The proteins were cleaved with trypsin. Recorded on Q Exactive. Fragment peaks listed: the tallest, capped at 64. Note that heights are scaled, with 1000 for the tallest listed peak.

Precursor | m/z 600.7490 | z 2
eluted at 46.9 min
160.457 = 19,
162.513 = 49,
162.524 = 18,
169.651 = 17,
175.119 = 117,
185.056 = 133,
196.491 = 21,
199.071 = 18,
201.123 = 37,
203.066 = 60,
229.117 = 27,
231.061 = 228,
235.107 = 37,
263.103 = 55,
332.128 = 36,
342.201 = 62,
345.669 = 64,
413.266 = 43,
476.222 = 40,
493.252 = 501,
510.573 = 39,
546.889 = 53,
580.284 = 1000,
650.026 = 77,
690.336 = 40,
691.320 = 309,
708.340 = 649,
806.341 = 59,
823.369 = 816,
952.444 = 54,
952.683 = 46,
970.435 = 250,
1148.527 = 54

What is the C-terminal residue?
Arginine, i.e. R.

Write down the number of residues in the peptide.
Residues: 11.

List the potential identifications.
DDFDQSGGGFR
ID confidence: 99%

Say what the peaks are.
y1 175.119, y5 493.252, y6 580.284, y7 708.340, y8 823.369, y9 970.435, b2 231.061, y5-NH3 476.222, y7-H2O 690.336, y7-NH3 691.320, y7-H2O^2+ 345.669, y8-NH3 806.341, a2 203.066, internal DF-CO 235.107, internal DF 263.103

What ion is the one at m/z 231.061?
m/z 231.061 = b2; the first 2 residues (DD), charge 1+.

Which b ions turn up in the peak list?
b2.